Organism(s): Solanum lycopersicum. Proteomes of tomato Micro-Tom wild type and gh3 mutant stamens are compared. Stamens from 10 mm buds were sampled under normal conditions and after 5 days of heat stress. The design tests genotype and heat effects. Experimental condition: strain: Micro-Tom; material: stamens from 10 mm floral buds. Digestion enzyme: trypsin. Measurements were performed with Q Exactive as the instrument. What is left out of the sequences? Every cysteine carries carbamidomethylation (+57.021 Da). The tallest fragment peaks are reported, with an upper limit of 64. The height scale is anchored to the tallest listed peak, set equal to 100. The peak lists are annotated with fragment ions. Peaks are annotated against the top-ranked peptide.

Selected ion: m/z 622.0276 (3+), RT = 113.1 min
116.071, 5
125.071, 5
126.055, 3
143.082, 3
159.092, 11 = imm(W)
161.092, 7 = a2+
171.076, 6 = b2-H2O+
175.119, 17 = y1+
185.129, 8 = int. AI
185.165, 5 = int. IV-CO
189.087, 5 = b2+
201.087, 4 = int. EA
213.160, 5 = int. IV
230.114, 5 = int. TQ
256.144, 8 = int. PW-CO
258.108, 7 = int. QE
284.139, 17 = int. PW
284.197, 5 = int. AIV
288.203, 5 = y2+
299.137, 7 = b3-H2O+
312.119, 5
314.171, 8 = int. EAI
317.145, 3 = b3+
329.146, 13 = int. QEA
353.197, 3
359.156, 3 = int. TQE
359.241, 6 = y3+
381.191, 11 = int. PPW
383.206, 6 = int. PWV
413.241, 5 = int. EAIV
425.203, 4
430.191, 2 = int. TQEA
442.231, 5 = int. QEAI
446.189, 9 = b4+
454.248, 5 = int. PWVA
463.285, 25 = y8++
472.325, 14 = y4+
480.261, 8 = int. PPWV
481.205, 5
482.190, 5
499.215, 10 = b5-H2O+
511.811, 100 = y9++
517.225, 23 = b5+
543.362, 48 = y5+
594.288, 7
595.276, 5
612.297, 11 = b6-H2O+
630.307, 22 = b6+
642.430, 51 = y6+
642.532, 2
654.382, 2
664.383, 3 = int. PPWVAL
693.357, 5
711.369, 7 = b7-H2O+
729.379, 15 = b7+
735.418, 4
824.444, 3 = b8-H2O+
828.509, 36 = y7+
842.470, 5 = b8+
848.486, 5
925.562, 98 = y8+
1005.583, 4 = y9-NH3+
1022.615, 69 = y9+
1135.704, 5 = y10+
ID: STQEAIVLPPWVALAIR
Confidence: 0.99
Mods: none
Molecular formula: C87H142N22O23
Precursor error: -0.5 ppm
Intensity explained: 92%
Stretches of unproven order: S1-T2